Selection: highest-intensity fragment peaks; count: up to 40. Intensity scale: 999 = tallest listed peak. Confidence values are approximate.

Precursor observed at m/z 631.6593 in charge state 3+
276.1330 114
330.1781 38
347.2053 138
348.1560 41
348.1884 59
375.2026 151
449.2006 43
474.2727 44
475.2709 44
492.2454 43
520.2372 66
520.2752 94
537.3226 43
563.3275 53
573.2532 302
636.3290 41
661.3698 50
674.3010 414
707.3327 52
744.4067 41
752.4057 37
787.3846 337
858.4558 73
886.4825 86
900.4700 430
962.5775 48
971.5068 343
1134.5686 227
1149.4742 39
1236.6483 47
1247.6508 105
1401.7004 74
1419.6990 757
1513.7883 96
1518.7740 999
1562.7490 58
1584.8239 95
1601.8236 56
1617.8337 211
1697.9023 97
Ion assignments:
- b(3), 276.1330
- a(4), 347.2053
- int LYA, 348.1884
- b(4), 375.2026
- int GDLY, 449.2006
- b(5), 474.2727
- y(4), 573.2532
- y(5), 674.3010
- y(6), 787.3846
- y(7), 900.4700
- y(8), 971.5068
- y(9), 1134.5686
- y(10), 1247.6508
- y(12)-H2O, 1401.7004
- y(12), 1419.6990
- y(13), 1518.7740
- y(14), 1617.8337
Plausible peptides:
  AGFVVGDLYALLTHTC(cam)R | near certain, 99%
PTMs: carbamidomethylation on C16
Chemical formula: C85H133N23O24S
Calculated monoisotopic mass: 1891.9615 Da
Bond coverage: 10 of 16
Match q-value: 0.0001
Source protein: Peroxisomal ATPase PEX6 (Pex6, Q99LC9)
Taxon: Mus musculus
Measured neutral mass: 1891.956 Da

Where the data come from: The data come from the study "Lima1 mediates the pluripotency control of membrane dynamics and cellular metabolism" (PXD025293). Taxonomy: Mus musculus. The sample: treatment: proximity-dependent biotinylation of Lima1 interactors; extract: anti-biotin antibody enrichment of biotinylated peptides. Proteins were subjected to digestion with trypsin. Note that the instrument was timsTOF Pro. Fragments with a clear isotope pattern were recalculated as singly charged ions.